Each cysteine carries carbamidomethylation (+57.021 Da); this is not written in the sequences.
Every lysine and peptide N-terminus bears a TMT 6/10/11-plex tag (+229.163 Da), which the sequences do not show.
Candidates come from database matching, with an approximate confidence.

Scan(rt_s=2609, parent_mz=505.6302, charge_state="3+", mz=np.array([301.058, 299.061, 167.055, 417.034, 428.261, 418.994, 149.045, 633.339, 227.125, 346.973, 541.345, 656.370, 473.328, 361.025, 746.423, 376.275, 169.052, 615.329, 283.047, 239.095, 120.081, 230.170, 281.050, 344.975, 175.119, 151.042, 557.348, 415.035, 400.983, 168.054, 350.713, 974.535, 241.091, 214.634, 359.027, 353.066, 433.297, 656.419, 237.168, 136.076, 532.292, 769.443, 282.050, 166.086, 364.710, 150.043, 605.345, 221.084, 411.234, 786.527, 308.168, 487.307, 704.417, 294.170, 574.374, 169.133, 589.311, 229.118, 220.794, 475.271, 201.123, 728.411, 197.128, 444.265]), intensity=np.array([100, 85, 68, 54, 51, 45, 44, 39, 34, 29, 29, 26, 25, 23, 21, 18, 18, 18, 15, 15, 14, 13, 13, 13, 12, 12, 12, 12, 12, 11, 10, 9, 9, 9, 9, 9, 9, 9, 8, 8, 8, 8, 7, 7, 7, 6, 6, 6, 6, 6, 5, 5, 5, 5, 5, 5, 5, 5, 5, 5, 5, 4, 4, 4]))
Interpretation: SSAGTLLDLPVGR 99%
Formula: C63[13C]4H116N17[15N]O21
Calculated mass: 1513.8667 Da
Matched intensity: 23%
Bonds covered: 8 of 12
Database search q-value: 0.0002
Fragment matches: 175.119 y1 | 214.634 y4²⁺ | 230.170 intact tag | 411.234 y4-NH3 | 428.261 y4 | 475.271 b3 | 532.292 b4 | 541.345 y5 | 605.345 a5 | 615.329 b5-H2O | 633.339 b5 | 656.370 y6 | 728.411 b6-H2O | 746.423 b6 | 974.535 b8

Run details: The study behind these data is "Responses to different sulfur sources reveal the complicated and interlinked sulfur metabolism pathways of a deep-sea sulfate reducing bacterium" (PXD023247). This one is from Oceanidesulfovibrio marinus. Sample details: run type: fraction series; strain: CS1; material: cells. The proteins were cleaved with trypsin. The fragmentation method was HCD, and the measurements were made on Q Exactive Plus.